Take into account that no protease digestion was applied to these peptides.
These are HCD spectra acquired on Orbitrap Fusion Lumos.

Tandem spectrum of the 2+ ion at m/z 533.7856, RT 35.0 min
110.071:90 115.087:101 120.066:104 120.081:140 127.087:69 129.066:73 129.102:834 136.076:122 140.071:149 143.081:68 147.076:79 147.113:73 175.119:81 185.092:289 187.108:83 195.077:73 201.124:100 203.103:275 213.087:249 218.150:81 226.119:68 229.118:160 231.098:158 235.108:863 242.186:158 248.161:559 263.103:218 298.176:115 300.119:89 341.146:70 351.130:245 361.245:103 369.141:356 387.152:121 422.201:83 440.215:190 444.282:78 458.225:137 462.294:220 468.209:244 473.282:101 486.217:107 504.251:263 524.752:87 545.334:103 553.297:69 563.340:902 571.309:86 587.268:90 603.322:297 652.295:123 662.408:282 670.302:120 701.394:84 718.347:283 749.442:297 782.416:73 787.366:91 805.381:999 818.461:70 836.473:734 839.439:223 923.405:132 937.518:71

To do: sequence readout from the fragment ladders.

Precursor m/z = 533.7856, charge = 2+, neutral mass = 1065.557 Da.

y series, C-terminal end first, starting from the mass of water plus a proton (19.018):
y1 120.066: +101.048 = T
y2 248.161: +128.095 = K
y3 361.245: +113.084 = L/I
y4 462.294: +101.049 = T
y5 563.340: +101.046 = T
y6 662.408: +99.068 = V
y7 749.442: +87.034 = S
y8 836.473: +87.031 = S
y9 937.518: +101.045 = T
Step from the last y ion to MH+: 129.05 = E

Peptide match ETSSVTTIKT; calc. mass 1065.555 Da. Note that the steps do not separate L from I.

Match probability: 99%
Peak identities: 120.066 (y1) | 203.103 (a2) | 213.087 (b2-H2O) | 231.098 (b2) | 248.161 (y2) | 300.119 (b3-H2O) | 361.245 (y3) | 387.152 (b4-H2O) | 444.282 (y4-H2O) | 462.294 (y4) | 486.217 (b5-H2O) | 545.334 (y5-H2O) | 563.340 (y5) | 587.268 (b6-H2O) | 662.408 (y6) | 749.442 (y7) | 818.461 (y8-H2O) | 836.473 (y8) | 937.518 (y9)